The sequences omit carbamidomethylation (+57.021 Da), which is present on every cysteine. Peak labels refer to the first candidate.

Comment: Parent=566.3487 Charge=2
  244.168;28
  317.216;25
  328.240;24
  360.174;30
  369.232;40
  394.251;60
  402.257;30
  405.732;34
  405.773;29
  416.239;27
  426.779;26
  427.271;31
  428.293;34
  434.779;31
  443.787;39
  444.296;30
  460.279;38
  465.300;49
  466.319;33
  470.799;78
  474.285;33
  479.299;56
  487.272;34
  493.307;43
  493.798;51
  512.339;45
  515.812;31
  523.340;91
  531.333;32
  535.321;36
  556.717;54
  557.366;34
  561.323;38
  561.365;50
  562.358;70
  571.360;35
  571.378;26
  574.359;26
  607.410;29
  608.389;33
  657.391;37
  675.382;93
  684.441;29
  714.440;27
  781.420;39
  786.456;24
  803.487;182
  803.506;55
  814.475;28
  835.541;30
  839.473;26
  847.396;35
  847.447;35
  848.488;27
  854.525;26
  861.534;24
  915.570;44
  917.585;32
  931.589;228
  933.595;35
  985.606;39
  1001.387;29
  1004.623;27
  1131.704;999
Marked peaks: y8 (931.589); y7 (803.487); y6 (675.382); b9 2+ (493.307); b9 (985.606); b5 (571.360); y3 (317.216); y7-NH3 (786.456)
Top candidate: SLKKNPFVAK 0.99
PTMs: none
Formula: C53H90N14O13
Calculated monoisotopic mass: 1130.6812 Da
Intensity explained: 18%
Bonds covered: 6 of 9
Species: Arabidopsis thaliana
Precursor neutral mass: 1130.683 Da

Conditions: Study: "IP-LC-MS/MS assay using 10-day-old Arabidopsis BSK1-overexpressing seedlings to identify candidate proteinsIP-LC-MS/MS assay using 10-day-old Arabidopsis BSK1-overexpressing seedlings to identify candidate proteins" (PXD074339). Sample origin: Arabidopsis thaliana. Sample conditions: material: seedlings; time: 10 days; extract: anti-GFP immunoprecipitation. Digestion was done with trypsin. Spectra from timsTOF Pro, fragmentation method CID.